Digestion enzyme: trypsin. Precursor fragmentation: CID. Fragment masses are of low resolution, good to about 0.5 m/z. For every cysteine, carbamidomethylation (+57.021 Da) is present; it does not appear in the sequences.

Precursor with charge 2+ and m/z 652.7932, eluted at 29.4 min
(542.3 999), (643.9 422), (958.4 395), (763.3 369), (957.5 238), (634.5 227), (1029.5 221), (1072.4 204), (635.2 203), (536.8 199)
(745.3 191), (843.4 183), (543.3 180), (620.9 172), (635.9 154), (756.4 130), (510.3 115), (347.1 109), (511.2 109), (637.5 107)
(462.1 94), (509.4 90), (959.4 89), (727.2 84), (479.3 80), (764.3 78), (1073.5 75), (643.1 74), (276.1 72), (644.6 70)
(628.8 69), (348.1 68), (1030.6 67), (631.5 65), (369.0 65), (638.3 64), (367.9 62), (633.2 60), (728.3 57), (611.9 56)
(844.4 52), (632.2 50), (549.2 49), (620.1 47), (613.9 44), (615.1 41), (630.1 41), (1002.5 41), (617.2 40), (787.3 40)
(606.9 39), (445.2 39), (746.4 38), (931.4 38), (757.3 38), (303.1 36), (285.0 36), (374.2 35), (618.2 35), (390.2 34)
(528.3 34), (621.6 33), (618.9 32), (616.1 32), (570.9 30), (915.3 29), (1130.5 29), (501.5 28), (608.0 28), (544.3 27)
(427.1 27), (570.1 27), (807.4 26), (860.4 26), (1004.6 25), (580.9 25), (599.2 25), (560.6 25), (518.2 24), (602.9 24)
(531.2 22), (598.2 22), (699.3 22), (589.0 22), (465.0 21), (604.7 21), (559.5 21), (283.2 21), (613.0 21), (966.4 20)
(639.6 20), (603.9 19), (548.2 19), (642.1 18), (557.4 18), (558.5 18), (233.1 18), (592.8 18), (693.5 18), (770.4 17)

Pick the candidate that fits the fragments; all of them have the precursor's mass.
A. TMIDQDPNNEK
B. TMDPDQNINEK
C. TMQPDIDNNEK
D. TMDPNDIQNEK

Select D (TMDPNDIQNEK).

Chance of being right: 99%
Ion assignments: {"y2": 276.1, "y3": 390.2, "y4": 518.2, "y5": 631.5, "y7": 860.4, "y8": 957.5, "y9": 1072.4, "y9++": 536.8, "b2": 233.1, "b4": 445.2, "b7": 787.3, "b8": 915.3, "b9": 1029.5, "y7-NH3": 843.4, "b4-H2O": 427.1, "b5-NH3": 542.3, "precursor-H2O++": 643.9, "b5-NH3 isotope": 543.3, "y7-NH3 isotope": 844.4, "b9 isotope": 1030.6, "y9 isotope": 1073.5}